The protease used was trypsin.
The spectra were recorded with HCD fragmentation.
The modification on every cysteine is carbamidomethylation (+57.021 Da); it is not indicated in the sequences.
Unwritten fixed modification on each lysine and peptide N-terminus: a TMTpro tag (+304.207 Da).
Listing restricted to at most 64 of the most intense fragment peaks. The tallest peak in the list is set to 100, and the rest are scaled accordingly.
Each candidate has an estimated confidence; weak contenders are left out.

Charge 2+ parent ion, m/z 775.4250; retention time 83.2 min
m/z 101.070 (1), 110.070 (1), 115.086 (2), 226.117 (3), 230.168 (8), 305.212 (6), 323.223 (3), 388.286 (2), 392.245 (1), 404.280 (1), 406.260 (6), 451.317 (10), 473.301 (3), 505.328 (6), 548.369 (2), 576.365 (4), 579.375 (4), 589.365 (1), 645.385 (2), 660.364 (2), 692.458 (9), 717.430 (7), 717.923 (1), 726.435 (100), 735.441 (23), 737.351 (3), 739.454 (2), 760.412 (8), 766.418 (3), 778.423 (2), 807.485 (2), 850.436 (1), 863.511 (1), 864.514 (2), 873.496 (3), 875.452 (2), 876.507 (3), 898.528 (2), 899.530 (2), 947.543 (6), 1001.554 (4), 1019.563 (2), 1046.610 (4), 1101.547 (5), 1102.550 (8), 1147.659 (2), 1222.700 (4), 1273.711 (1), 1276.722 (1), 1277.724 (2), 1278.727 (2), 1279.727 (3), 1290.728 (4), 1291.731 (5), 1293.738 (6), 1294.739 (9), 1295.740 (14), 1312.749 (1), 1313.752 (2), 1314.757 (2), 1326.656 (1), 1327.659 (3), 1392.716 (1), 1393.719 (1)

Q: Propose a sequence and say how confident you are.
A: TVAS[+79.9663]DLQK
Assignment confidence: firm

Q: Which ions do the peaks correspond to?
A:
imm Q 101.07
cleaved tag 305.21
b1 406.26
y1 451.32
b2 505.33
a3 548.37
b3 576.37
y2 579.38
b4-H3PO4 645.39
y3 692.46
precursor-H3PO4 2+ 726.44
b5-H3PO4 760.41
precursor-H2O 2+ 766.42
y4 807.49
b6-H3PO4 873.50
y5-H3PO4 876.51
y6-H3PO4 947.54
b7-H3PO4 1001.55
y7-H3PO4 1046.61

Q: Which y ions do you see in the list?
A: y1, y2, y3 and y4.

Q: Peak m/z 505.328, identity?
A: Assignment for m/z 505.328: b2, i.e. the first 2 residues (TV), charge 1+.

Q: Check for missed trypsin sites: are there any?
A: None present.

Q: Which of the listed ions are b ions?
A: b1, b2 and b3.